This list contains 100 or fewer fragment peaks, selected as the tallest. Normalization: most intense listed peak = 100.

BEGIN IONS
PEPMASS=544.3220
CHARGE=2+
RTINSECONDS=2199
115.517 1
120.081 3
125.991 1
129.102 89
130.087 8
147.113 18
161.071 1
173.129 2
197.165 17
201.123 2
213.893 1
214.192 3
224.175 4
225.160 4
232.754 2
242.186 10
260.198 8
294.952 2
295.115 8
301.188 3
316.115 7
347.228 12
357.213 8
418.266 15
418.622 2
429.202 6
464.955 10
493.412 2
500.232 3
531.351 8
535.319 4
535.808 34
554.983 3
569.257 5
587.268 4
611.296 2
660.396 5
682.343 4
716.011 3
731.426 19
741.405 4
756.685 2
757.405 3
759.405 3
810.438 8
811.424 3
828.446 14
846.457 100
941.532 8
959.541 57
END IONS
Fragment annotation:
* 147.113 = y1 +K
* 260.198 = y2 +L
* 347.228 = y3 +S
* 418.266 = y4 +A
* 531.351 = y5 +I
* 660.396 = y6 +E
* 731.426 = y7 +A
* 846.457 = y8 +D
* 959.541 = y9 +I
* 242.186 = b2 +KI
* 357.213 = b3 +D
* 828.446 = b8
* 941.532 = b9 +L
* 129.102 = y1-H2O
* 130.087 = y1-NH3
* 224.175 = b2-H2O
* 225.160 = b2-NH3
* 810.438 = b8-H2O
* 811.424 = b8-NH3
* 214.192 = a2
* 535.319 = p-H2O++
* 535.808 = p-NH3++
* 173.129 = int(SL-CO)
* 201.123 = int(SL)
* 316.115 = int(DAE)
Candidates:
* KIDAEIASLK, 0.99
Elemental formula: C48H86N12O16
Theoretical neutral mass: 1086.6285 Da
Precursor error: +0.9 ppm
Cleavages seen: 9 of 9
From protein: Coiled-coil domain-containing protein 90B, mitochondrial (CCDC90B, Q9GZT6)
Location: 212-221
Species: Homo sapiens
Order not shown by the fragments: none

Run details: Species: Homo sapiens. Fragmentation was carried out by HCD.